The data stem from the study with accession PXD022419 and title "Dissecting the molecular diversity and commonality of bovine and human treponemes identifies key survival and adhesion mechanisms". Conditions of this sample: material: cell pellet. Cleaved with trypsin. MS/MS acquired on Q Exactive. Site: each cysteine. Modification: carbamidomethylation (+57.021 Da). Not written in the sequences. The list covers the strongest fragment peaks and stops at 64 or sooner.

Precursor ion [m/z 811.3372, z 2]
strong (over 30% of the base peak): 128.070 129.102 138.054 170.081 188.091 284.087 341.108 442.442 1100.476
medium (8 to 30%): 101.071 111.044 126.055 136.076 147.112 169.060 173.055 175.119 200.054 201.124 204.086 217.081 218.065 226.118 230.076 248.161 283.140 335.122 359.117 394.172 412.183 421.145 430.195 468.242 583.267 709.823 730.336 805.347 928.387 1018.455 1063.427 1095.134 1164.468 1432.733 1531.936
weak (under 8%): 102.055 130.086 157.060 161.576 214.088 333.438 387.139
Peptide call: EGDGVTADM[Oxidation]FN[Deamidated]GYTK - 99%
Modifications: oxidation on M9 and deamidation on N11 | Elemental formula: C68H100N16O28S | Precursor error: -0.9 ppm | Explained intensity: 33% | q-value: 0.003
Identified fragments:
102.06: a1
129.10: y1-H2O
130.09: y1-NH3
136.08: imm. Y
147.11: y1
169.06: b2-H2O
230.08: internal-GDG
248.16: y2
284.09: b3-H2O
341.11: b4-H2O
359.12: b4
468.24: y4
583.27: y5
730.34: y6
1063.43: y9
1100.48: y10-CH4SO
1164.47: y10